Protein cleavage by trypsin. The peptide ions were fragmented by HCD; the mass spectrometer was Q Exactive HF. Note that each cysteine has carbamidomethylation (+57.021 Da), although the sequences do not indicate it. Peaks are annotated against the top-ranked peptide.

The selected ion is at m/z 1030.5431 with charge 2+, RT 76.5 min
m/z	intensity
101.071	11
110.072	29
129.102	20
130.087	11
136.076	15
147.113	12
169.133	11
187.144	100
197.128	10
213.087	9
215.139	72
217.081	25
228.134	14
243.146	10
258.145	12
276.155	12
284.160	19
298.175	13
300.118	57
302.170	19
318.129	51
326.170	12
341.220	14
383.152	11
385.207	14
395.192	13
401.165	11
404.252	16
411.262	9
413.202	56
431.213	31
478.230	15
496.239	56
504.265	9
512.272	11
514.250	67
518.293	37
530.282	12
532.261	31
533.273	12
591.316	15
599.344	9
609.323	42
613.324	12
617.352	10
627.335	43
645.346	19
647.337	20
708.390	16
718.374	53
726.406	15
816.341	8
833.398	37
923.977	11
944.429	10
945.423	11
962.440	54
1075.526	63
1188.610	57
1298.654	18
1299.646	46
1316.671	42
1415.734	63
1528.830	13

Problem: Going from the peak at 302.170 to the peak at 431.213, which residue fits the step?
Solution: The match is glutamate (E): gap 129.043, residue mass 129.043.

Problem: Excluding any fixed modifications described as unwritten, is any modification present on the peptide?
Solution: Nope.

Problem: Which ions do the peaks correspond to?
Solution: 187.144 [a2]; 215.139 [b2]; 514.250 [b5-H2O]; 1075.526 [y9]; 1415.734 [y12]; 300.118 [internal SET-H2O]; 1188.610 [y10]; 413.202 [b4-H2O]; 962.440 [y8]; 718.374 [y6]; 318.129 [internal SET]; 1299.646 [y11-NH3]; 627.335 [b6-H2O]; 1316.671 [y11]; 833.398 [y7]; 518.293 [y4]; 431.213 [b4]; 532.261 [b5]; 217.081 [internal SE]; 129.102 [y1-H2O]; 647.337 [y5]; 284.160 [b3-H2O]; 302.170 [b3]; 645.346 [b6]; 1298.654 [y11-H2O]; 404.252 [y3]; 726.406 [b7-H2O]; 341.220 [internal IVQ]; 228.134 [internal VQ]; 1528.830 [y13]; 147.113 [y1]; 276.155 [y2]; 258.145 [y2-H2O]; 130.087 [y1-NH3]; 945.423 [y8-NH3]; 101.071 [imm Q]; 243.146 [internal NK]; 197.128 [b2-H2O]; 944.429 [y8-H2O]; 617.352 [a6]; 504.265 [a5]

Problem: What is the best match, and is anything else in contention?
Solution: TLSETIVQLIEDAENKEK, probability 99%

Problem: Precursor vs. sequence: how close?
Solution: Calculation gives m/z 1030.5415, hence an error of +1.5 ppm.

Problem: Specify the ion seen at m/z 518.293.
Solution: Peak m/z 518.293 -> y4: the last 4 residues (NKEK), charge 1+.

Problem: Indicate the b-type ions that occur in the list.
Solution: b2, b3, b4, b5 and b6.

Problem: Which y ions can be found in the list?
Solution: y1, y2, y3, y4, y5, y6, y7, y8, y9, y10, y11, y12 and y13.